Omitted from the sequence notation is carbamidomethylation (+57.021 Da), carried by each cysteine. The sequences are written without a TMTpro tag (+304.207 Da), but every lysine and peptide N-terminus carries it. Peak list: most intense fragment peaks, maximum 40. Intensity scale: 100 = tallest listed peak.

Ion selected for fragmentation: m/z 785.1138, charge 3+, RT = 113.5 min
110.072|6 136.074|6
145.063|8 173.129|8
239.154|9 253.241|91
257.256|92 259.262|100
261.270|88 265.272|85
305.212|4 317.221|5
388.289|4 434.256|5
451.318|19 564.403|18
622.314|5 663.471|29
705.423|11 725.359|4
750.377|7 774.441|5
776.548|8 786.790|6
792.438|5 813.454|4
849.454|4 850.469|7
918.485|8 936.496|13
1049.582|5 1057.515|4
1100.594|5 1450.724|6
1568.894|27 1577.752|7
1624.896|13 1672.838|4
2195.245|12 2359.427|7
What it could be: {"ELGTSGSIDGNNQLVIK": "very high, 99%"}
Calculated mass: 2352.3146 Da
Precursor error: +2.1 ppm
Matched intensity: 19%
Backbone bonds with an ion: 10 of 16
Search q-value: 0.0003
Neutral mass: 2352.320 Da
Order taken from the database: L2-T4, D9-Q13
Annotation: 663.47 = y3, 451.32 = y1, 564.40 = y2, 936.50 = b7, 705.42 = b4, 918.49 = b7-H2O, 776.55 = y4, 1577.75 = b13, 434.26 = b1, 774.44 = b5-H2O, 1049.58 = b8, 792.44 = b5, 305.21 = tag ion, 1672.84 = b14-H2O, 849.45 = b6

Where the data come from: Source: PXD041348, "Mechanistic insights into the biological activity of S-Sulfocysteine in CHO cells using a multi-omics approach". Origin (species): Cricetulus griseus. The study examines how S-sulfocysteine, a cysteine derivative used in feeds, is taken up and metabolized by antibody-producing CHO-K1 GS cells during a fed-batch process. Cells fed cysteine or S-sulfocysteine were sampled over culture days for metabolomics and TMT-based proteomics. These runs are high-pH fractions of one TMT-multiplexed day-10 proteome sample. The sample: run type: fraction series; strain: CHO-K1 GS; material: cells; extract: tryptic peptides, high pH reversed-phase fraction; fraction: fraction 3. Protein digestion was performed with trypsin. MS used: timsTOF Pro.